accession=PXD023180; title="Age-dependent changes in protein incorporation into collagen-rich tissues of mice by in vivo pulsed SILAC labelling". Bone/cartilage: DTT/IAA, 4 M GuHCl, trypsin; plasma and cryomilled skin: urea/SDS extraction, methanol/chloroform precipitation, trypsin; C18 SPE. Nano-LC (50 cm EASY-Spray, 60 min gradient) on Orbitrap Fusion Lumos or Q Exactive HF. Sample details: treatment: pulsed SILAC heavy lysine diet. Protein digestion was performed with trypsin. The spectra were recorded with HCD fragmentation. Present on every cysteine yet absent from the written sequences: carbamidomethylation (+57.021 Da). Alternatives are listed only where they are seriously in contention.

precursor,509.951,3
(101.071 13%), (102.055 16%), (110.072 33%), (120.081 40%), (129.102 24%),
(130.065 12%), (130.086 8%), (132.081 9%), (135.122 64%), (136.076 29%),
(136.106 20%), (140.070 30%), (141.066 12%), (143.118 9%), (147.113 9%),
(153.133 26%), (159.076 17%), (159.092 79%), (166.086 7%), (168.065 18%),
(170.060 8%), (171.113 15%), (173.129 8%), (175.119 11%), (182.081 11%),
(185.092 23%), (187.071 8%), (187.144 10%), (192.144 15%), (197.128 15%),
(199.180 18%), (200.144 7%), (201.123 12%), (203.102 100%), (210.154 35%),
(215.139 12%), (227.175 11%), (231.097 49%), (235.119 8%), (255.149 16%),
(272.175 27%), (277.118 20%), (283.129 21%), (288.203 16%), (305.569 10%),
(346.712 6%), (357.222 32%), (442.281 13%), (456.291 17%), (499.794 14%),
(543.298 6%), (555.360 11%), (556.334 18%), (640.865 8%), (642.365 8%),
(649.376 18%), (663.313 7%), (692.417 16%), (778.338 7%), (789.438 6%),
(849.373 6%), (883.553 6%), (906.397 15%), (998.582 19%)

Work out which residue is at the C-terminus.
It is lysine (K).

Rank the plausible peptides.
1. TEWLDGK(+6)HVVFGK(+6)	99%

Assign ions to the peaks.
  203.102 a2
  159.092 W immonium
  135.122 y1-H2O
  231.097 b2
  120.081 F immonium
  210.154 y2
  110.072 H immonium
  357.222 y3
  153.133 y1
  136.106 y1-NH3
  998.582 y9
  556.334 y10²⁺
  649.376 y11²⁺
  456.291 y4
  692.417 y6
  102.055 E immonium
  192.144 y2-H2O
  499.794 y9²⁺
  442.281 y8²⁺
  555.360 y5
  640.865 y11-NH3²⁺
  346.712 y6²⁺
  883.553 y8